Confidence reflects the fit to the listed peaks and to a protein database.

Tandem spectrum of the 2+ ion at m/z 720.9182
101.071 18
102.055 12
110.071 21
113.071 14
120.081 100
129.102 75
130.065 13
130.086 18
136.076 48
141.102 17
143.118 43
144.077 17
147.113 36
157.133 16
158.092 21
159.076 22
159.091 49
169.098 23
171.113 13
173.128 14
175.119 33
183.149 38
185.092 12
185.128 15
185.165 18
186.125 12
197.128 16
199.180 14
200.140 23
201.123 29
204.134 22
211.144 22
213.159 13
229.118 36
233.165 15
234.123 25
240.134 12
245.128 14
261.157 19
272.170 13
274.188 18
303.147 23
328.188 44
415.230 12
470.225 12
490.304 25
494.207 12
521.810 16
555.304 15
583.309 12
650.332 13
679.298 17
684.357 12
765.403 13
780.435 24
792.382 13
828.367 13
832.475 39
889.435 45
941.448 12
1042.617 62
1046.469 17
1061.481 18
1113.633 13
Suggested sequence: LDVAPISD(cam)ITVIK
Assignment confidence: 0.35
Precursor neutral mass: 1439.822 Da
Fragment annotation: {"147.113": "y1+", "832.475": "y7+", "1042.617": "y9+", "521.810": "y9++", "229.118": "b2+", "328.188": "b3+", "129.102": "y1-H2O+", "130.086": "y1-NH3+", "201.123": "a2+"}

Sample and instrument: Species of origin: Equus caballus. The sample: material: embryo (conceptus). The protein sample was treated with trypsin for digestion. Mass spectrometer: Q Exactive HF. Fragmentation method: HCD.